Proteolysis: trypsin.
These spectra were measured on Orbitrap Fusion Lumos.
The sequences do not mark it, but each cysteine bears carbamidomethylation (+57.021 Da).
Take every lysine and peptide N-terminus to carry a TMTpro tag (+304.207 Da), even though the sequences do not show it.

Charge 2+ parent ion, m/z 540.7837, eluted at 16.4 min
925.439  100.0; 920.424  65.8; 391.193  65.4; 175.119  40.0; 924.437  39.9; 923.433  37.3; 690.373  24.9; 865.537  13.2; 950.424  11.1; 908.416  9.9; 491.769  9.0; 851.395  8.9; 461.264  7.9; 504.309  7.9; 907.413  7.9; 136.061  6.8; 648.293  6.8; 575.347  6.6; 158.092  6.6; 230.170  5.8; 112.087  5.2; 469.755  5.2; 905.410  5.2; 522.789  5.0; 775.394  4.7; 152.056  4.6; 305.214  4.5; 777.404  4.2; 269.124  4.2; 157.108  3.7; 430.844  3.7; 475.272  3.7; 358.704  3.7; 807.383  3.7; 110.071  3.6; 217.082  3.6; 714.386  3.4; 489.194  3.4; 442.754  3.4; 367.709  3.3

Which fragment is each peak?
mz,ion
175.12,y1 +R
391.19,y3 +SE
648.29,y6 +AAD
504.31,b2 +QA
575.35,b3 +A
690.37,b4 +D
777.40,b5 +S
157.11,y1-H2O
158.09,y1-NH3
489.19,y4-NH3
112.09,imm R-NH3
305.21,whole tag

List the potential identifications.
QAADSER (0.99)